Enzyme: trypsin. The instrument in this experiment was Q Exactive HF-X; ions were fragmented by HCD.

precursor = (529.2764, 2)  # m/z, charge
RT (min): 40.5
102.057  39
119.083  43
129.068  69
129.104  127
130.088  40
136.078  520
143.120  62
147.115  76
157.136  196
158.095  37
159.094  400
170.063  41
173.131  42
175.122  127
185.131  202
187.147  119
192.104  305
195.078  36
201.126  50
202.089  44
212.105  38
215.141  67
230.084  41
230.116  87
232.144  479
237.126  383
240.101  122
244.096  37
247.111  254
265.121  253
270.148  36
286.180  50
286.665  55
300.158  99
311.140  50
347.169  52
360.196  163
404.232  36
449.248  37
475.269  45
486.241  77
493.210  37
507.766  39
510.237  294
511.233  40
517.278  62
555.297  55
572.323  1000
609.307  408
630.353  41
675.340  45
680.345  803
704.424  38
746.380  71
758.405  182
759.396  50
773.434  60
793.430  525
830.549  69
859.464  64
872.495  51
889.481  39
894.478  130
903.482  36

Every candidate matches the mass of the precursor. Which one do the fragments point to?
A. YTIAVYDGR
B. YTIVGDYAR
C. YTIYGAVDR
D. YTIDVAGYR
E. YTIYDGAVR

Answer: A, YTIAVYDGR.

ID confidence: near certain, 99%
What each peak is: [(136.078, "Y immonium"), (157.136, "internal IA-CO"), (158.095, "y1-NH3"), (175.122, "y1"), (185.131, "internal IA"), (187.147, "internal TI-CO"), (215.141, "internal TI"), (232.144, "y2"), (237.126, "a2"), (247.111, "b2-H2O"), (265.121, "b2"), (286.180, "internal TIA"), (347.169, "y3"), (360.196, "b3-H2O"), (449.248, "b4"), (493.210, "y4-NH3"), (510.237, "y4"), (609.307, "y5"), (680.345, "y6"), (793.430, "y7"), (894.478, "y8")]